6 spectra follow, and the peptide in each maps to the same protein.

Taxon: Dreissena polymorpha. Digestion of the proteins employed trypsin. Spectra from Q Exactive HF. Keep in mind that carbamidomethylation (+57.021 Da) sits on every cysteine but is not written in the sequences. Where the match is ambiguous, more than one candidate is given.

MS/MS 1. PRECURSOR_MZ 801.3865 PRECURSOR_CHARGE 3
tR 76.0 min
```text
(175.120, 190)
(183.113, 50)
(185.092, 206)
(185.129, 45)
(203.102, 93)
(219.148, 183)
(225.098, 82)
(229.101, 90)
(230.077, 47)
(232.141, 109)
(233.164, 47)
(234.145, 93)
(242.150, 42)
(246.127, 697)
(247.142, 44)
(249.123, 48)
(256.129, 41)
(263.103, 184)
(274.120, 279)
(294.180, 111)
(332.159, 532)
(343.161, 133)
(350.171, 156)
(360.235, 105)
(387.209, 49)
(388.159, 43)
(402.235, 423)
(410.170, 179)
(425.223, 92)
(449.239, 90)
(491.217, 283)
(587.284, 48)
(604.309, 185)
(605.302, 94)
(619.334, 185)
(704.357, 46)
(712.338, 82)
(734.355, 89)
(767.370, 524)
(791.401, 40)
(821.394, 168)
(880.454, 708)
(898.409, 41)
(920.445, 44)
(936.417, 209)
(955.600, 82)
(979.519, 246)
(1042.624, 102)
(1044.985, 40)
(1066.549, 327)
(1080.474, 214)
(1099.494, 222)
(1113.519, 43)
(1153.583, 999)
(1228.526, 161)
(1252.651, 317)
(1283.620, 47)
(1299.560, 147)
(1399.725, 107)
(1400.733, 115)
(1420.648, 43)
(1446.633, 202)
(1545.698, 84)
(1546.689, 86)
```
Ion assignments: 175.120 (y1) | 232.141 (y2) | 360.235 (y3) | 619.334 (y5) | 734.355 (y6) | 821.394 (y7) | 936.417 (y8) | 1099.494 (y9) | 1228.526 (y10) | 1299.560 (y11) | 1446.633 (y12) | 1545.698 (y13) | 274.120 (b2) | 387.209 (b3) | 712.338 (b6-NH3) | 246.127 (a2) | 343.161 (internal-LDN) | 1546.689 (y13 isotope)
Call: CLLDNIKVFAEYDSDQMKGR (prob. 0.99)

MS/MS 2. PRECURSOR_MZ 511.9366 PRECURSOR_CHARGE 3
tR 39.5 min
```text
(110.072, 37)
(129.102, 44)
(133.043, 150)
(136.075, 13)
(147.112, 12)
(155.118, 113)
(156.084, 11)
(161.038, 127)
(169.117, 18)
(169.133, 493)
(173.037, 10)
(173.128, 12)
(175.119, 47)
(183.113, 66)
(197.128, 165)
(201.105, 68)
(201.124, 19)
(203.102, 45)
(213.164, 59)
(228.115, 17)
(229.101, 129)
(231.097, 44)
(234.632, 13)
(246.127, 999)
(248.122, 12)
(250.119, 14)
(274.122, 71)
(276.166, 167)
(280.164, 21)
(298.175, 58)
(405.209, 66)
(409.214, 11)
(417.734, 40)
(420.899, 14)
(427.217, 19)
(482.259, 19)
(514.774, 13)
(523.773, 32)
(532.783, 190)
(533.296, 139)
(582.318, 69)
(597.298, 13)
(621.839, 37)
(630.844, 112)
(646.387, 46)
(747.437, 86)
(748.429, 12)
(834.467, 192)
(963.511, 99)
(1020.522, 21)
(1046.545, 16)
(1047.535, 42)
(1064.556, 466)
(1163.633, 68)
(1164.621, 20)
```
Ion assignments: 175.119 (y1) | 276.166 (y2) | 405.209 (y3) | 646.387 (y5) | 747.437 (y6) | 834.467 (y7) | 417.734 (y7^2+) | 963.511 (y8) | 482.259 (y8^2+) | 1064.556 (y9) | 532.783 (y9^2+) | 1163.633 (y10) | 582.318 (y10^2+) | 630.844 (y11^2+) | 420.899 (y11^3+) | 274.122 (b2) | 1046.545 (y9-H2O) | 1047.535 (y9-NH3) | 523.773 (y9-H2O^2+) | 621.839 (y11-H2O^2+) | 133.043 (a1) | 246.127 (a2) | 169.133 (internal-PV-CO) | 173.128 (internal-VT-CO) | 183.113 (internal-VT-H2O) | 197.128 (internal-PV) | 201.124 (internal-VT) | 203.102 (internal-TE-CO) | 231.097 (internal-TE) | 280.164 (internal-PVT-H2O) | 298.175 (internal-PVT) | 427.217 (internal-PVTE)
Call: CLPVTESTLKETR (prob. 0.99)

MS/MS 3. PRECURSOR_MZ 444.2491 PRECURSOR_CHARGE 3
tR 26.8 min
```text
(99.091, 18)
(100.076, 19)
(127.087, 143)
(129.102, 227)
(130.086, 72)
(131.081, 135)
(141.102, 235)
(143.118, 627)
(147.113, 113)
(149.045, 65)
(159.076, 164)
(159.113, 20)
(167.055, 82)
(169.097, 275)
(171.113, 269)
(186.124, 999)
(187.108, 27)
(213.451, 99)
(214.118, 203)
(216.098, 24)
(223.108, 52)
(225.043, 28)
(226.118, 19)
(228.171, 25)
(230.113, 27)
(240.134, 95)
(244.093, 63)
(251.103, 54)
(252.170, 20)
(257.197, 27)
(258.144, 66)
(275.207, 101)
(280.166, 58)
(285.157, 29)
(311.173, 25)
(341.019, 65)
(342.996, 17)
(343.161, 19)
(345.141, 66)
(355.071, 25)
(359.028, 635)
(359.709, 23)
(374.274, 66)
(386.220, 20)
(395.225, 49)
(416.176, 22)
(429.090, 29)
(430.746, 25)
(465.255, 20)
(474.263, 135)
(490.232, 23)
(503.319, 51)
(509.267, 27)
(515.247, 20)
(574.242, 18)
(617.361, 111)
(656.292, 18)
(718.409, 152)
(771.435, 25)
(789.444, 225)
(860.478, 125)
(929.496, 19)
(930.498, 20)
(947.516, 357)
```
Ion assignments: 147.113 (y1) | 275.207 (y2) | 374.274 (y3) | 503.319 (y4) | 617.361 (y5) | 718.409 (y6) | 359.709 (y6^2+) | 789.444 (y7) | 395.225 (y7^2+) | 860.478 (y8) | 430.746 (y8^2+) | 947.516 (y9) | 474.263 (y9^2+) | 214.118 (b2) | 285.157 (b3) | 129.102 (y1-H2O) | 130.086 (y1-NH3) | 257.197 (y2-H2O) | 771.435 (y7-H2O) | 386.220 (y7-H2O^2+) | 929.496 (y9-H2O) | 930.498 (y9-NH3) | 465.255 (y9-H2O^2+) | 186.124 (a2) | 131.081 (internal-SA-CO) | 143.118 (internal-VA-CO) | 159.076 (internal-SA) | 159.113 (internal-VS-CO) | 169.097 (internal-VS-H2O) | 171.113 (internal-VA) | 187.108 (internal-VS) | 216.098 (internal-TN) | 228.171 (internal-VK) | 230.113 (internal-SAA) | 240.134 (internal-AVS-H2O) | 244.093 (internal-NE) | 258.144 (internal-AVS) | 343.161 (internal-NEV) | 345.141 (internal-TNE) | 416.176 (internal-ATNE)
Call: NVAVSAATNEVKK (prob. 0.99)

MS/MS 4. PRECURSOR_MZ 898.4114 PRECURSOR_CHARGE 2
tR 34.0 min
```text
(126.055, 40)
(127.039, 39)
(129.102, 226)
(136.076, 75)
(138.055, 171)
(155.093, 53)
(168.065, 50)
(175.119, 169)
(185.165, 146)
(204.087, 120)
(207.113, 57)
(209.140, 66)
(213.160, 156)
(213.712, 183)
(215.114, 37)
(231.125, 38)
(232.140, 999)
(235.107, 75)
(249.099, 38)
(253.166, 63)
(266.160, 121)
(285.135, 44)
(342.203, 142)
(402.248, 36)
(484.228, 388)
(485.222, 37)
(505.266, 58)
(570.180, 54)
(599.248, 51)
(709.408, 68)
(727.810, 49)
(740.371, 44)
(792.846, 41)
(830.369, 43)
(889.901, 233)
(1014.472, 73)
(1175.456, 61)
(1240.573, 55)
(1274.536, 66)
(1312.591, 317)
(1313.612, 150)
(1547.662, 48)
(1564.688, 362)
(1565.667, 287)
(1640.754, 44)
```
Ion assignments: 175.119 (y1) | 232.140 (y2) | 484.228 (y4) | 599.248 (y5) | 727.810 (y11^2+) | 213.160 (b2) | 342.203 (b3) | 505.266 (b4) | 1312.591 (b10) | 1564.688 (b12) | 215.114 (y2-NH3) | 1175.456 (y9-NH3) | 1274.536 (y10-NH3) | 1565.667 (y12-H2O) | 1547.662 (b12-NH3) | 185.165 (a2) | 889.901 (precursor-NH3^2+) | 136.076 (imm(Y))
Call: LVEYVCNYRDHDGR (prob. 0.99)

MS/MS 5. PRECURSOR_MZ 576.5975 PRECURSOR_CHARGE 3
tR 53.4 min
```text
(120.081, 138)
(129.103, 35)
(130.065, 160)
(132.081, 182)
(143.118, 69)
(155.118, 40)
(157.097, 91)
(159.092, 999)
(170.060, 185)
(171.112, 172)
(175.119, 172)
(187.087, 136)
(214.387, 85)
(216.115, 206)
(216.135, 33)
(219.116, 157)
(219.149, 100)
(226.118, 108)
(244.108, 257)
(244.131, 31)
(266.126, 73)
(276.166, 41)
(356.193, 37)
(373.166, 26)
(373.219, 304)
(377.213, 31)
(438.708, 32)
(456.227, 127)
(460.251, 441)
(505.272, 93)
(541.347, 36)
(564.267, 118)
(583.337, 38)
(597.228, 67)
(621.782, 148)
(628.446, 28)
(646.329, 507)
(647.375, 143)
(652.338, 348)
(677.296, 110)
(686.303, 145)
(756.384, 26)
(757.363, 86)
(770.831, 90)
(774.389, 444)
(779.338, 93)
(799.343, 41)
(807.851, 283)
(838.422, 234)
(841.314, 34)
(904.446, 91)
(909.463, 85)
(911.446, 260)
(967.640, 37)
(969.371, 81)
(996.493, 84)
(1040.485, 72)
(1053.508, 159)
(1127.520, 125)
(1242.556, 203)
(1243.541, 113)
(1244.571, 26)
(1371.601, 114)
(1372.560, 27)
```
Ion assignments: 175.119 (y1) | 276.166 (y2) | 373.219 (y3) | 460.251 (y4) | 646.329 (y5) | 774.389 (y6) | 911.446 (y7) | 456.227 (y7^2+) | 1040.485 (y8) | 1127.520 (y9) | 564.267 (y9^2+) | 1242.556 (y10) | 621.782 (y10^2+) | 1371.601 (y11) | 686.303 (y11^2+) | 779.338 (y12^2+) | 807.851 (y13^2+) | 171.112 (b2) | 356.193 (y3-NH3) | 756.384 (y6-H2O) | 757.363 (y6-NH3) | 677.296 (y11-H2O^2+) | 770.831 (y12-NH3^2+) | 799.343 (y13-NH3^2+) | 143.118 (a2) | 216.115 (internal-GW-CO) | 244.108 (internal-GW) | 266.126 (internal-HQ) | 159.092 (imm(W))
Call: IGWEDSEHQWSPTR (prob. 0.99)

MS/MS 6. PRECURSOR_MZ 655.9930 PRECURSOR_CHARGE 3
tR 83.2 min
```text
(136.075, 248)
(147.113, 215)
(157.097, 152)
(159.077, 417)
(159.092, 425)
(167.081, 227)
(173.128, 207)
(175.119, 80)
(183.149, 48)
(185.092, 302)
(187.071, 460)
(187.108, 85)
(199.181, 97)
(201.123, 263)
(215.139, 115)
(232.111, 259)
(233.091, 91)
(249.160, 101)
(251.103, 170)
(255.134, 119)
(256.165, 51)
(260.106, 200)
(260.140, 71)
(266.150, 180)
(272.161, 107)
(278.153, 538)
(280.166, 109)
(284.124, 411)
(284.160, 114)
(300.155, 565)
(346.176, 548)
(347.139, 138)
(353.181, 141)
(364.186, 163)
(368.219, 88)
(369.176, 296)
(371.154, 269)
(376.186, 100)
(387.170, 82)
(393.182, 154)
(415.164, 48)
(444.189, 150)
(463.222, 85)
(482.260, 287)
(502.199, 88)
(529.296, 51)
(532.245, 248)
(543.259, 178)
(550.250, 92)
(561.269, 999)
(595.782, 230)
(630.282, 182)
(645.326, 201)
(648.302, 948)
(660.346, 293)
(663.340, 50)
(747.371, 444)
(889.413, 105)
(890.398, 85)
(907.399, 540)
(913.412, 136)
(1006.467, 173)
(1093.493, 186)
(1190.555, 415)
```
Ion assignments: 147.113 (y1) | 278.153 (y2) | 393.182 (y3) | 561.269 (y5) | 648.302 (y6) | 747.371 (y7) | 907.399 (y8) | 1006.467 (y9) | 1093.493 (y10) | 1190.555 (y11) | 595.782 (y11^2+) | 187.071 (b2) | 300.155 (b3) | 463.222 (b4) | 550.250 (b5) | 663.340 (b6) | 543.259 (y5-H2O) | 532.245 (b5-H2O) | 645.326 (b6-H2O) | 159.077 (a2) | 272.161 (a3) | 157.097 (internal-PS-CO) | 167.081 (internal-PS-H2O) | 173.128 (internal-SI-CO) | 185.092 (internal-PS) | 187.108 (internal-SV) | 201.123 (internal-SI) | 232.111 (internal-VC-CO) | 233.091 (internal-YS-H2O) | 251.103 (internal-YS) | 260.106 (internal-VC) | 266.150 (internal-PSV-H2O) | 284.124 (internal-PAD) | 284.160 (internal-PSV) | 346.176 (internal-IYS-H2O) | 347.139 (internal-SVC) | 364.186 (internal-IYS) | 371.154 (internal-SPAD) | 415.164 (internal-PADM) | 444.189 (internal-PSVC) | 136.075 (imm(Y))
Call: DAIYSILPSVCVSPADMK (prob. 0.99)

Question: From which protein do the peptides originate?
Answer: Uncharacterized protein (DPMN_145644, A0A9D4J1D9).

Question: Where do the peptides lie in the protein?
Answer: NVAVSAATNEVKK (44-56), CLPVTESTLKETR (121-133), IGWEDSEHQWSPTR (347-360), DAIYSILPSVCVSPADMK (405-422), CLLDNIKVFAEYDSDQMKGR (445-464), LVEYVCNYRDHDGR (566-579).

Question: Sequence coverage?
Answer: The peptides cover 92 of the 667 residues, i.e. 14%.